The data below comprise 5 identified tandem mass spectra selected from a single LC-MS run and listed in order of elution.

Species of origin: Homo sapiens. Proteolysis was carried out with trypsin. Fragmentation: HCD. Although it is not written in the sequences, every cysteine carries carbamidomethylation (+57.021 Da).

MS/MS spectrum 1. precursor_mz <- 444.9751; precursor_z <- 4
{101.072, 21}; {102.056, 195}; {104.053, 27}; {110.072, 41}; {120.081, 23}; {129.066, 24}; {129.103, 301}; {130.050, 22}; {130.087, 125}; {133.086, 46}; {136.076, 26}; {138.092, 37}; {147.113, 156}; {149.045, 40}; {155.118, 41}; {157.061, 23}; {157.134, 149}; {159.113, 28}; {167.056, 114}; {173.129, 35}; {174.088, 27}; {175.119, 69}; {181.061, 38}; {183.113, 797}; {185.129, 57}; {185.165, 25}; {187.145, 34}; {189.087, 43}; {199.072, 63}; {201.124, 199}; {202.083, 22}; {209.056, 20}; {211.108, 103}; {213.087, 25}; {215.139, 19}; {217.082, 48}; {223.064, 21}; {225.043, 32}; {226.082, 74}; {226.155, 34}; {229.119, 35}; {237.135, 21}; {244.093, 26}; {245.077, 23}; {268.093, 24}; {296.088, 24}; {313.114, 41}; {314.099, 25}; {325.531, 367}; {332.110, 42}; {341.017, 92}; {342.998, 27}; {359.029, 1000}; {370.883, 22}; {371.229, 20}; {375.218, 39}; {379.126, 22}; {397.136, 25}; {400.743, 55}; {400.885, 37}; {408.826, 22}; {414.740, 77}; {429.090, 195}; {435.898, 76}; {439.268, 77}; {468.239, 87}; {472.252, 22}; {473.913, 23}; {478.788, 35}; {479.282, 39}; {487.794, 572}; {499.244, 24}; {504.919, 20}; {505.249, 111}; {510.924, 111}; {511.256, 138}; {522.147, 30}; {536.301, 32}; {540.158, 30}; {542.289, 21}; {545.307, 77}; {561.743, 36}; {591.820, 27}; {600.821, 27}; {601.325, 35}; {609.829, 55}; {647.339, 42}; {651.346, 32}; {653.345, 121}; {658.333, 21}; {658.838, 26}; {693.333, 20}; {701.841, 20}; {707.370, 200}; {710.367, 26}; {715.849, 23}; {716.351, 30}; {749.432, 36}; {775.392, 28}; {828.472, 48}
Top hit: EVENSEDPKFREAVK
Match confidence: secure
Formula: C76H121N21O28
Precursor mass error: +1.3 ppm
Explained intensity: 37%
Backbone bonds with an ion: 10 of 14
Neutral mass: 1775.871 Da
Annotated peaks: 102.056 (a1), 120.081 (imm F), 129.103 (y1-H2O), 130.087 (y1-NH3), 147.113 (y1), 159.113 (y3++), 201.124 (a2), 211.108 (b2-H2O), 229.119 (b2), 314.099 (int(SED-H2O)), 325.531 (y8+++), 332.110 (int(SED)), 375.218 (y6++), 435.898 (y11+++), 439.268 (y7++), 473.913 (y12+++), 478.788 (y8-H2O++), 479.282 (y8-NH3++), 487.794 (y8++), 536.301 (y9-H2O++), 545.307 (y9++), 600.821 (y10-H2O++), 601.325 (y10-H2O++ 13C), 609.829 (y10++), 653.345 (y11++), 710.367 (y12++), 749.432 (y6)

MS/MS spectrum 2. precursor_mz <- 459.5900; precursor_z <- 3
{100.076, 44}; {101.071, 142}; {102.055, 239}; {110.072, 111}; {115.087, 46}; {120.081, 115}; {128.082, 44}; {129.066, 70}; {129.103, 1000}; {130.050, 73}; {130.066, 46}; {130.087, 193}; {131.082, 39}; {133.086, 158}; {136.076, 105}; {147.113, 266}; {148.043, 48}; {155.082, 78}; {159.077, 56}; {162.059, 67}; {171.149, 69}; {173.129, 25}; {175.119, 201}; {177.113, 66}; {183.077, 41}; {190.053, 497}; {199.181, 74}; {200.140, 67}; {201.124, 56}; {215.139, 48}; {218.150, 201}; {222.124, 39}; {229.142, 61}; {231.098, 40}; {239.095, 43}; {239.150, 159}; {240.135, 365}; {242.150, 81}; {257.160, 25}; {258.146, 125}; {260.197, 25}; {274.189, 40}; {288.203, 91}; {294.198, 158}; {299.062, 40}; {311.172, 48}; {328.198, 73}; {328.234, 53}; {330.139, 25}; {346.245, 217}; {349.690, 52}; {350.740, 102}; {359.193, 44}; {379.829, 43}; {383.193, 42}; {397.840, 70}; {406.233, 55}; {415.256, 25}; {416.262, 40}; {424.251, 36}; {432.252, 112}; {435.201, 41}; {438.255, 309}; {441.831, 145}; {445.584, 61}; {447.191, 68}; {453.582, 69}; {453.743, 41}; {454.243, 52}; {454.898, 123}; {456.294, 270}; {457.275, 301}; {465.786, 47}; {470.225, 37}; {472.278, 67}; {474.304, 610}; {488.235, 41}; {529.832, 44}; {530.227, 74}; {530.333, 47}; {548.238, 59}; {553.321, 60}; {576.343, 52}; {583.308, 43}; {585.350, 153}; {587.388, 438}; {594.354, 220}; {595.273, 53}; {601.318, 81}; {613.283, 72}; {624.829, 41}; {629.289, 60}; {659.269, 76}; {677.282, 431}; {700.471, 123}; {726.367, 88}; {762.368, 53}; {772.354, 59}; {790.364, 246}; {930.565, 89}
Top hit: (+42.01)-M(+15.99)EKTELIQKAK
Match confidence: probable
Formula: C59H105N15O20S
Precursor mass error: +7.3 ppm
Explained intensity: 71%
Backbone bonds with an ion: 10 of 10
Neutral mass: 1375.748 Da
Annotated peaks: 101.071 (imm Q), 102.055 (imm E), 129.103 (y1-H2O), 130.087 (y1-NH3), 147.113 (y1), 162.059 (a1), 190.053 (b1), 200.140 (y2-H2O), 201.124 (y2-NH3), 218.150 (y2), 229.142 (y4-NH3++), 231.098 (int(TE)), 240.135 (int(EK-H2O)), 242.150 (int(IQ)), 257.160 (int(QK)), 258.146 (int(EK)), 294.198 (y5++), 328.198 (int(QKA)), 328.234 (y3-H2O), 330.139 (b5-H2O++), 346.245 (y3), 350.740 (y6++), 359.193 (int(EKT)), 383.193 (b3-CH4SO), 438.255 (parent-CH4SO+++), 447.191 (b3), 453.582 (parent-H2O+++), 456.294 (y4-H2O), 457.275 (y4-NH3), 465.786 (y8++), 472.278 (int(KTEL)), 474.304 (y4), 488.235 (int(EKTE)), 529.832 (y9++), 530.227 (b4-H2O), 530.333 (y9++ 13C), 548.238 (b4), 585.350 (y10-H2O++), 587.388 (y5), 594.354 (y10++), 613.283 (b5-CH4SO), 659.269 (b5-H2O), 677.282 (b5), 700.471 (y6), 726.367 (b6-CH4SO), 762.368 (a6), 772.354 (b6-H2O), 790.364 (b6), 930.565 (y8)

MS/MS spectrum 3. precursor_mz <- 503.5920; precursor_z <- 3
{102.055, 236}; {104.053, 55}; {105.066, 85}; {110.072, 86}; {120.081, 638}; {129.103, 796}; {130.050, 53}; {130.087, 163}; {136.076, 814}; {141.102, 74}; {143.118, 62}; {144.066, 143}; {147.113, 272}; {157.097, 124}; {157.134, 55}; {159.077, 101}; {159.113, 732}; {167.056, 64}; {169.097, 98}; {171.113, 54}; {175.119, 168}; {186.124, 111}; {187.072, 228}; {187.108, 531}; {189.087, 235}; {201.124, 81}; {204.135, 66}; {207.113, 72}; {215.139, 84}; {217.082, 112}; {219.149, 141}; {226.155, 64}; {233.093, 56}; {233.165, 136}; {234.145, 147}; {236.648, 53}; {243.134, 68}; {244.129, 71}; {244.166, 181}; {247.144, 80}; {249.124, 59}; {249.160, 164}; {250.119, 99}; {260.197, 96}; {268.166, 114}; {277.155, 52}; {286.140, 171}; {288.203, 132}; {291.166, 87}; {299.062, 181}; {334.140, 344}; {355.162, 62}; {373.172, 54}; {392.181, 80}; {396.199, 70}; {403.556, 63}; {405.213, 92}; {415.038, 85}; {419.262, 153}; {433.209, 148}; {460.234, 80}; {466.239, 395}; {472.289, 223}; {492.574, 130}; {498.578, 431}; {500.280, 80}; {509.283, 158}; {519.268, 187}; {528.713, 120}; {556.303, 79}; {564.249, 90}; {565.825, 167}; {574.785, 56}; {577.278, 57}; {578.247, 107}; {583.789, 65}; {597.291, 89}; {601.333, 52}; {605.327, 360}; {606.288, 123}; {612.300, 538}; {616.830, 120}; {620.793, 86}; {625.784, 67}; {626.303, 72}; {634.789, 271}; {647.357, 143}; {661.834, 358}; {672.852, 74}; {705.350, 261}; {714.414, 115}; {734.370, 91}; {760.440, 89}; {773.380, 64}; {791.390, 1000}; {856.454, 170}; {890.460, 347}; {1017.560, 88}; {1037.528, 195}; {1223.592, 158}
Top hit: VSVGEFVGEGEGKSK
Match confidence: secure
Formula: C65H105N17O24
Precursor mass error: +1.5 ppm
Explained intensity: 49%
Backbone bonds with an ion: 12 of 14
Neutral mass: 1507.754 Da
Annotated peaks: 102.055 (imm E), 120.081 (imm F), 129.103 (y1-H2O), 130.087 (y1-NH3), 147.113 (y1), 159.113 (a2), 169.097 (b2-H2O), 187.108 (b2), 234.145 (y2), 244.129 (int(SVG)), 268.166 (b3-H2O), 286.140 (int(VGE)), 334.140 (int(GEF)), 373.172 (int(SVGE)), 396.199 (y8++), 419.262 (y4), 433.209 (int(VGEF)), 519.268 (y10++), 574.785 (y11-H2O++), 583.789 (y11++), 605.327 (y6), 612.300 (y12++), 661.834 (y13++), 705.350 (y14++), 734.370 (y7), 773.380 (y8-H2O), 791.390 (y8), 890.460 (y9), 1037.528 (y10), 1223.592 (y12)

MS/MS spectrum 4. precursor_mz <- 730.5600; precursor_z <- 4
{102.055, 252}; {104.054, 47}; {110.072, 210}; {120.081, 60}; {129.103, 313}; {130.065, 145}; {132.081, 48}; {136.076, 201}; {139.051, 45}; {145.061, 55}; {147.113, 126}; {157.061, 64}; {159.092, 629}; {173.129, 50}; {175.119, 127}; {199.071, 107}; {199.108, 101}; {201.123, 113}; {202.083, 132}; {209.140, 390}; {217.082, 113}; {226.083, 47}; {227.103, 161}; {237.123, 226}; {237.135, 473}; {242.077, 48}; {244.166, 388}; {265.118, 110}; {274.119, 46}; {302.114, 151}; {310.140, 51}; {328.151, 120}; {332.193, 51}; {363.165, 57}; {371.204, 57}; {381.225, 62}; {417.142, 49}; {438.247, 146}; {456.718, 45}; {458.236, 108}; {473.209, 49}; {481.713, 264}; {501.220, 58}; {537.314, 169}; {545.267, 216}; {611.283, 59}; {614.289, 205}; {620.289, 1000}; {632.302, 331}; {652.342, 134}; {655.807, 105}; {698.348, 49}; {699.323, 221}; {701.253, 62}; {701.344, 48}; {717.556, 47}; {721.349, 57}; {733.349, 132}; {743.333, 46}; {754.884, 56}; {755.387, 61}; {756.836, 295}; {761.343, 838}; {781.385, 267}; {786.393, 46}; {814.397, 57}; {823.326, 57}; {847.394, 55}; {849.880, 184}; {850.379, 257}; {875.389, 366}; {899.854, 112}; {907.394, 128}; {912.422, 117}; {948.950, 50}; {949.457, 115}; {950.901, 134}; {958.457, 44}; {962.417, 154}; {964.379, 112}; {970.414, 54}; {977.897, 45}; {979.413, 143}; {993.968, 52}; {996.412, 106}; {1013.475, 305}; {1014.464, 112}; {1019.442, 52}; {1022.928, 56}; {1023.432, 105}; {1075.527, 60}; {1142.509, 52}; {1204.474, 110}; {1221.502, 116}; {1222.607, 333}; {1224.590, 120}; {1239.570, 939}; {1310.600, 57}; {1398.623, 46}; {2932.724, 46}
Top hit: RVDSSSENSGSDWDSAPETMEDVGHPK
Match confidence: probable
Formula: C118H179N35O50S
Precursor mass error: -5.2 ppm
Explained intensity: 73%
Backbone bonds with an ion: 24 of 26
Neutral mass: 2918.211 Da
Annotated peaks: 102.055 (imm E), 104.054 (imm M), 110.072 (imm H), 120.081 (b2-NH3++), 129.103 (y1-H2O), 145.061 (int(SG)), 147.113 (y1), 159.092 (imm W), 199.071 (int(SE-H2O)), 199.108 (int(PE-CO)), 202.083 (int(NS)), 217.082 (int(SE)), 227.103 (int(PE)), 244.166 (y2), 274.119 (int(DW-CO)), 302.114 (int(DW)), 310.140 (int(PET-H2O)), 328.151 (int(PET)), 371.204 (b3), 381.225 (y3), 417.142 (int(DWD)), 438.247 (y4), 456.718 (y8++), 458.236 (b4), 481.713 (b9++), 501.220 (b10-H2O++), 537.314 (y5), 545.267 (b5), 611.283 (y11-H2O++), 614.289 (b6-H2O), 620.289 (y11++), 632.302 (b6), 652.342 (y6), 655.807 (y12++), 699.323 (y13++), 733.349 (a7), 743.333 (b7-H2O), 756.836 (y14++), 761.343 (b7), 781.385 (y7), 847.394 (a8), 849.880 (y15++), 850.379 (y15++ 13C), 875.389 (b8), 907.394 (y16++), 912.422 (y8), 950.901 (y17++), 962.417 (b9), 970.414 (y18-H2O++), 979.413 (y18++), 1013.475 (y9), 1019.442 (b10), 1022.928 (y19++), 1023.432 (y19++ 13C), 1142.509 (y10), 1204.474 (b12-NH3), 1221.502 (b12), 1239.570 (y11), 1310.600 (y12)

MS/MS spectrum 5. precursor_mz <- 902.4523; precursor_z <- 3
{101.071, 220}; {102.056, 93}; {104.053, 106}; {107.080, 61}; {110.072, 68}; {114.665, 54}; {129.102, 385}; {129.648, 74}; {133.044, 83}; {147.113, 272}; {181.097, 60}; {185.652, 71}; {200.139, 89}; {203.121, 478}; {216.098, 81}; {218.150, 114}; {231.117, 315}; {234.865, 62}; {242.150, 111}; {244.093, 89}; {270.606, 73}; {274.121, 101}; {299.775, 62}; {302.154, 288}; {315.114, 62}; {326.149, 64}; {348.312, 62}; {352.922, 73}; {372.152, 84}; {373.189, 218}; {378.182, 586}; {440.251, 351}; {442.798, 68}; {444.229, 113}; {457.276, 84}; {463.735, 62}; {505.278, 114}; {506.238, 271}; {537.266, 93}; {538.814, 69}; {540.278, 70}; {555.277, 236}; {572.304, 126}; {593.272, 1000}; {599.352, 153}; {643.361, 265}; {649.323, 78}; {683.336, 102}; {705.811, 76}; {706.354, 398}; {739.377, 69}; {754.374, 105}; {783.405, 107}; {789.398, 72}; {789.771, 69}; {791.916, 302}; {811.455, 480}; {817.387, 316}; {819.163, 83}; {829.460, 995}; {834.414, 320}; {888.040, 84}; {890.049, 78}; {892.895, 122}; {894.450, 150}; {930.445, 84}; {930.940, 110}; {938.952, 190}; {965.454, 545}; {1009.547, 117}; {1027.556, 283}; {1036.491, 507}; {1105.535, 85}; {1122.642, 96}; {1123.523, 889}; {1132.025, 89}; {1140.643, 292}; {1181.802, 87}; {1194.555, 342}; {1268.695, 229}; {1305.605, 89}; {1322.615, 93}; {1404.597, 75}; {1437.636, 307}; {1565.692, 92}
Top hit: MVAAAKASVPTIQDQASAMQLSQCAK
Match confidence: secure
Formula: C112H193N33O38S3
Precursor mass error: +0.2 ppm
Explained intensity: 81%
Backbone bonds with an ion: 21 of 25
Neutral mass: 2704.335 Da
Annotated peaks: 101.071 (imm Q), 104.053 (imm M), 129.102 (y1-H2O), 133.044 (imm C(cam)), 147.113 (y1), 200.139 (y2-H2O), 203.121 (a2), 216.098 (int(SQ)), 218.150 (y2), 231.117 (b2), 242.150 (int(IQ)), 244.093 (int(QD)), 302.154 (b3), 372.152 (int(QDQ)), 373.189 (b4), 378.182 (y3), 440.251 (int(PTIQ)), 444.229 (b5), 505.278 (b11-H2O++), 506.238 (y4), 555.277 (int(PTIQD)), 593.272 (y5), 643.361 (b7), 683.336 (int(PTIQDQ)), 706.354 (y6), 783.405 (b16-NH3++), 791.916 (b16++), 811.455 (b9-H2O), 817.387 (y7-NH3), 829.460 (b9), 834.414 (y7), 930.445 (y17-NH3++), 930.940 (y17-NH3++ 13C), 938.952 (y17++), 965.454 (y8), 1009.547 (b11-H2O), 1027.556 (b11), 1036.491 (y9), 1122.642 (b12-H2O), 1123.523 (y10), 1140.643 (b12), 1194.555 (y11), 1268.695 (b13), 1305.605 (y12-NH3), 1322.615 (y12), 1437.636 (y13), 1565.692 (y14)